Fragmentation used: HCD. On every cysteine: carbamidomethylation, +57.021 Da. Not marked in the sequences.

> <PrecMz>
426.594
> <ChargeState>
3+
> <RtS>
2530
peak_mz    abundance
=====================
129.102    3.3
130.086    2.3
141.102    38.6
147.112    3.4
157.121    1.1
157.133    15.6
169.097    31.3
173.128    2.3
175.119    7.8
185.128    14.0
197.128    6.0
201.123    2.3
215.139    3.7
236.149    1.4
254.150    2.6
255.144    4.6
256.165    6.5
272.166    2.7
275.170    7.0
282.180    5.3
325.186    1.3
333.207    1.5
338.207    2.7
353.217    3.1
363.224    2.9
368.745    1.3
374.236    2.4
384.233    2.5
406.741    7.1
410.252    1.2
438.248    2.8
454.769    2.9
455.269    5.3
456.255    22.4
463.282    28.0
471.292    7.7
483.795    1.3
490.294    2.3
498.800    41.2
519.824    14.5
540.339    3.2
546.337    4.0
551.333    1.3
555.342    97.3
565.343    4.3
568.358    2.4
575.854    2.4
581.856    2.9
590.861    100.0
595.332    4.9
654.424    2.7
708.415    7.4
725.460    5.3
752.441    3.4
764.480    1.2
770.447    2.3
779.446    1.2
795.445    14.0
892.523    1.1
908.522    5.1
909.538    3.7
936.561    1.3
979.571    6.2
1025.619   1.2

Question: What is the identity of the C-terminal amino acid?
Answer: R, that is, arginine.

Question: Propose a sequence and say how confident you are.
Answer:
1. PALALSLRPSPR - firm, 99%

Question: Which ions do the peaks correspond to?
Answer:
- 590.861: y11++
- 555.342: y10++
- 498.800: y9++
- 141.102: a2
- 169.097: b2
- 463.282: y8++
- 456.255: y4
- 157.133: internal-AL-CO
- 185.128: internal-AL
- 795.445: y7-NH3
- 175.119: y1
- 708.415: y6-NH3
- 406.741: y7++
- 256.165: internal-ALA
- 979.571: y9-NH3
- 282.180: b3
- 908.522: y8-NH3
- 595.332: y5-NH3
- 255.144: y2-NH3
- 546.337: y10-H2O++
- 353.217: b4
- 581.856: y11-H2O++
- 454.769: y8-NH3++
- 363.224: y6++
- 438.248: y4-H2O
- 201.123: internal-LS
- 173.128: internal-LS-CO

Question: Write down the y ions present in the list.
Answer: y1, y4, y6, y7, y8, y9, y10 and y11.